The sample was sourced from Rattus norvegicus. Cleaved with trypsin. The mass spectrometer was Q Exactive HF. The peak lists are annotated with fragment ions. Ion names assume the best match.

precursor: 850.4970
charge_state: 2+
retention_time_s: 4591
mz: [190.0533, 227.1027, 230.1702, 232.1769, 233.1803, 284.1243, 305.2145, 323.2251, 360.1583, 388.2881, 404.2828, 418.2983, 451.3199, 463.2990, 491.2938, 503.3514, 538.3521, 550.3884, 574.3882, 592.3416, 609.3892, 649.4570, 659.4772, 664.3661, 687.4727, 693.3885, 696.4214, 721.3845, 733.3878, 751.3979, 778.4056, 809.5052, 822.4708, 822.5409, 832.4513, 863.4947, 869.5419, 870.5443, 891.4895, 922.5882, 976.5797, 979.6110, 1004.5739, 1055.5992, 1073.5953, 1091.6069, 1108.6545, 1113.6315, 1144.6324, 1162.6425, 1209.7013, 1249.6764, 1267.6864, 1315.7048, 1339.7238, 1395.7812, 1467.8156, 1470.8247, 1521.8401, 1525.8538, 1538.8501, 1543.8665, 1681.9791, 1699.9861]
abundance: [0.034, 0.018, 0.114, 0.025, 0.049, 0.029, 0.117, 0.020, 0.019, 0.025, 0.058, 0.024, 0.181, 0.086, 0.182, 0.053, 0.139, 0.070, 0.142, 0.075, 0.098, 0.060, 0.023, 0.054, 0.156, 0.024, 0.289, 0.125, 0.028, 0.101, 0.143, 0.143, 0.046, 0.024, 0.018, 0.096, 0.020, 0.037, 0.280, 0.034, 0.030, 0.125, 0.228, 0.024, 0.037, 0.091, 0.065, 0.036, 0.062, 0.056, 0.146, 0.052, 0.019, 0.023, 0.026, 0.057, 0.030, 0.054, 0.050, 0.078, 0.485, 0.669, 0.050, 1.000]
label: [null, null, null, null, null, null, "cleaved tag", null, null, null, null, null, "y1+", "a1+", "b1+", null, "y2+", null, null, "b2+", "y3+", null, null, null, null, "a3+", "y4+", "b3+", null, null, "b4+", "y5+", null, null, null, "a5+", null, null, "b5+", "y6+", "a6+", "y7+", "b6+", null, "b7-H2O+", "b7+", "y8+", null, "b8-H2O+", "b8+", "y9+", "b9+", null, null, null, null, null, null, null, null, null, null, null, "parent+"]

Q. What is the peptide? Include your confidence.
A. (tmtpro)-WTEGLISASK(tmtpro)
Estimated confidence: confident